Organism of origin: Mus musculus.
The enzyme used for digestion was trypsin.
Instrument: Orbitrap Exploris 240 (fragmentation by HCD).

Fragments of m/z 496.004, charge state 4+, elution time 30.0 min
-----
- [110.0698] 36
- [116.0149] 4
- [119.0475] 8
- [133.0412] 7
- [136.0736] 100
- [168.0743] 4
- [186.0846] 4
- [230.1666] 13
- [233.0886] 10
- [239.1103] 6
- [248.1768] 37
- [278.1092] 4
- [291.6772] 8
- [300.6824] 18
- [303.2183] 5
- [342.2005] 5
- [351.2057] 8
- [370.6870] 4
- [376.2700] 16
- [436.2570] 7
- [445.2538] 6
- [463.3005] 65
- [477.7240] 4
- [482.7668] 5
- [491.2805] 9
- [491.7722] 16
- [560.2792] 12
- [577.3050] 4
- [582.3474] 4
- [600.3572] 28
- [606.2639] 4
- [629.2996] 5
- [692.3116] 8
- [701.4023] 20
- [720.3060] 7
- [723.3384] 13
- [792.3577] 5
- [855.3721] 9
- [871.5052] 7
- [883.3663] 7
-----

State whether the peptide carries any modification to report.
Modified: yes (a TMT 6/10/11-plex tag on the N-terminus, carbamidomethylation on C5 and a TMT 6/10/11-plex tag on K13).

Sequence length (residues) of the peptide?
Residue count: 13.

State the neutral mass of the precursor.
1979.987 Da, from (m/z − 1.00728) × 4.

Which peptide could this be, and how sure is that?
[TMT6plex]-YNTDC[Carbamidomethyl]VQGLTHSK[TMT6plex]
Match confidence: 99%

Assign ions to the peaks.
imm. Y = 136.07, y(2) = 463.30, imm. H = 110.07, y(3) = 600.36, y(4) = 701.40, y(3)²⁺ = 300.68, y(1) = 376.27, y(7)-NH3²⁺ = 491.77, b(4) = 723.34, cleaved tag = 230.17, y(7)-H2O²⁺ = 491.28, a(5) = 855.37, y(3)-H2O²⁺ = 291.68, y(4)²⁺ = 351.21, imm. C(cam) = 133.04, y(6) = 871.51, y(6)²⁺ = 436.26, b(5) = 883.37, int TH = 239.11, y(4)-H2O²⁺ = 342.20, int QG = 186.08, y(3)-H2O = 582.35